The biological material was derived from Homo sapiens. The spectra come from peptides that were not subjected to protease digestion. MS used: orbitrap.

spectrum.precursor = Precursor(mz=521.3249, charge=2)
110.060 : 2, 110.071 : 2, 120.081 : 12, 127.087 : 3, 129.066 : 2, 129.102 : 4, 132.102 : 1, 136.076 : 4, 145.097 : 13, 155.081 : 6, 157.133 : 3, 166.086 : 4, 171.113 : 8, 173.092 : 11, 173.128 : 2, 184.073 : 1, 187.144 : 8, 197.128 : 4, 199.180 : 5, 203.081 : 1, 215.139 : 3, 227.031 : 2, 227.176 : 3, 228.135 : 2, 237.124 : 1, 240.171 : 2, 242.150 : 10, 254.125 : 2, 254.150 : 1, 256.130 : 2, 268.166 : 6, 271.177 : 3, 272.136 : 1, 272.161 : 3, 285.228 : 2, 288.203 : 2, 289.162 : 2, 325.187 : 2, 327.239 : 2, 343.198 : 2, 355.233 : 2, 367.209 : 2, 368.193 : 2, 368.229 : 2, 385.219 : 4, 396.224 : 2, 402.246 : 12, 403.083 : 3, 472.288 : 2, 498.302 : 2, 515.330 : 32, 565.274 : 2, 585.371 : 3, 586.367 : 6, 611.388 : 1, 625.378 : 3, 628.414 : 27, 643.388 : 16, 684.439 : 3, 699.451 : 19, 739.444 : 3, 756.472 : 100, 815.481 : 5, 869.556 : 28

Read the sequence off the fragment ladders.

Precursor at m/z 521.3249 and 2+, hence neutral mass 1040.635 Da.

We read the y series from the C-terminus, starting from water plus a proton (19.018):
y1 132.102: +113.084 = L/I
y2 288.203: +156.101 = R
y3 402.246: +114.043 = N
y4 515.330: +113.084 = L/I
y5 628.414: +113.084 = L/I
y6 699.451: +71.037 = A
y7 756.472: +57.021 = G
y8 869.556: +113.084 = L/I
What is left from the last y ion to MH+: 172.09 = possibly A + T

b ions, from the N-terminus, starting at a proton (1.007):
b2 173.092: +172.085 = possibly A + T
b4 343.198: +170.106 = possibly A + V, or G + L/I

Together the steps give [172.085 Da]LGALLNRL, with each open stretch written as its mass. Each L may be isoleucine.

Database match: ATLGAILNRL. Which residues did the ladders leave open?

The gap of 172.085 is AT, calculated 172.085.
The whole peptide comes to 1040.634 Da, against 1040.635 measured.

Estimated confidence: almost certain
Assignments: 756.472 y7, 515.330 y4, 869.556 y8, 628.414 y5, 699.451 y6, 145.097 a2, 402.246 y3, 173.092 b2, 242.150 int. LGA, 187.144 int. TL-CO, 171.113 int. LG, 155.081 b2-H2O, 268.166 b3-H2O, 197.128 int. TL-H2O, 385.219 y3-NH3, 271.177 y2-NH3, 272.161 int. TLG, 215.139 int. TL, 739.444 y7-NH3, 498.302 y4-NH3, 343.198 b4, 355.233 int. LGAI, 325.187 b4-H2O, 228.135 int. LN, 396.224 b5-H2O, 288.203 y2, 129.066 int. GA, 132.102 y1, 254.150 int. TLG-H2O, 611.388 y5-NH3
Likely interfering peptide: LLMVLSPRL [z=2] - 227.176 b2, 472.288 y4, 585.371 y5, 684.439 y6, 815.481 y7